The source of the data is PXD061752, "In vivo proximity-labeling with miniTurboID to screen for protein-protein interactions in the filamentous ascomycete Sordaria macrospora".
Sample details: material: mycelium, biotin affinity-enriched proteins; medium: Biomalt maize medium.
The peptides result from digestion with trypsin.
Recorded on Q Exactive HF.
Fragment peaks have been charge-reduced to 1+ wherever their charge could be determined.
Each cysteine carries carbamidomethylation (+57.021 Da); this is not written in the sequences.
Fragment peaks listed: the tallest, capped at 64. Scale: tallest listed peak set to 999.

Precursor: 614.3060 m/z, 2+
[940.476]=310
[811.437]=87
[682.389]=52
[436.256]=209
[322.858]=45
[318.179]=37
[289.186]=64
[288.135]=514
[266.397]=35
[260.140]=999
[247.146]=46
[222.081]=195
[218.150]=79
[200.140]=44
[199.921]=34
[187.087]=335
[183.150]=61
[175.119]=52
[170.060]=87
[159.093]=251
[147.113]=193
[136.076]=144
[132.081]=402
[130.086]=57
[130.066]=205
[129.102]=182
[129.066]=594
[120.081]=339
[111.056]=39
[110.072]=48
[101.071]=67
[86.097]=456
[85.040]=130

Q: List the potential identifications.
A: TWEEFVFAAK
Estimated probability: 99%

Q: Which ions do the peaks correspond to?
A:
147.113 → y1 +K
218.150 → y2 +A
289.186 → y3 +A
436.256 → y4 +F
682.389 → y6 +FV
811.437 → y7 +E
940.476 → y8 +E
288.135 → b2 +TW
129.102 → y1-H2O
130.086 → y1-NH3
200.140 → y2-H2O
260.140 → a2
247.146 → int. FV
318.179 → int. VFA
120.081 → immonium F
159.093 → immonium W

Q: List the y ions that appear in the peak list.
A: y1, y2, y3, y4, y6, y7 and y8.

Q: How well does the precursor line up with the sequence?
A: Theoretical m/z 614.3059; mass error +0.2 ppm.

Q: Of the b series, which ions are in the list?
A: b2.

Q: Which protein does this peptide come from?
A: Reverse transcriptase domain-containing protein (SMACR_06591, A0A8S8ZYK5), residues 157 to 166.